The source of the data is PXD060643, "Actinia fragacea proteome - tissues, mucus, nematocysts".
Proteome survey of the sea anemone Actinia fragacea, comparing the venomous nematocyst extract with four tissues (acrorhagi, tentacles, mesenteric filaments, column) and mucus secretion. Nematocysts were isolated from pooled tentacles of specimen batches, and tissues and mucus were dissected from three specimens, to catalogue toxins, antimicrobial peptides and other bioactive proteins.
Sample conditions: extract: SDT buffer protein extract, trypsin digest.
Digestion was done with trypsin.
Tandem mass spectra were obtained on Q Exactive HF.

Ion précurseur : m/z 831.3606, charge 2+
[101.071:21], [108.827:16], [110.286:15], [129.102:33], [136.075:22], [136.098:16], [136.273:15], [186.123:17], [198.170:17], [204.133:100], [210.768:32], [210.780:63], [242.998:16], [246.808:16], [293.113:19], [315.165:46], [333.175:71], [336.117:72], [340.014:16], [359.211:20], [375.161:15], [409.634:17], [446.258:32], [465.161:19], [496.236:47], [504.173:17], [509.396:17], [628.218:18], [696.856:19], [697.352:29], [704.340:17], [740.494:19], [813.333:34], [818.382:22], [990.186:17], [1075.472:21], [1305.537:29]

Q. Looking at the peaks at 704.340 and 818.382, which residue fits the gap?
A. A difference of 114.042 is observed; it matches asparagine (N), residue mass 114.043.

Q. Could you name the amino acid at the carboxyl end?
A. That is lysine (K).

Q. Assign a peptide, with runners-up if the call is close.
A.
  IDQDDEQNEELEGK (confidence 99%)

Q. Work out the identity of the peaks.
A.
Q immonium 101.071
y1-H2O 129.102
y2-H2O 186.123
y2 204.133
y3-H2O 315.165
y3 333.175
y4 446.258
y6 704.340
y7 818.382
y11 1305.537

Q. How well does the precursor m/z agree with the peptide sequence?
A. Expected m/z 831.3605; deviation +0.1 ppm.